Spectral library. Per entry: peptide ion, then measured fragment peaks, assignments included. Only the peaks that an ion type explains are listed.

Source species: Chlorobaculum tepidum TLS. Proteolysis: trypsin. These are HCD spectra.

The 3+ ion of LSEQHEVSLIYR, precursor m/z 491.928
(201.123,34) b2
(321.156,21) y2-NH3
(338.182,17) y2
(451.266,36) y3
(494.235,20) int(QHEV)
(508.780,47) y8^2
(563.805,16) y9-H2O^2
(564.301,18) y9-NH3^2
(628.326,16) y10-H2O^2
(651.383,68) y5
(680.846,33) y11^2
(681.347,34) y11^2 M+1
(750.451,89) y6
(879.493,100) y7
(892.417,15) b8-H2O
(1016.550,57) y8
Conf.: high, 99%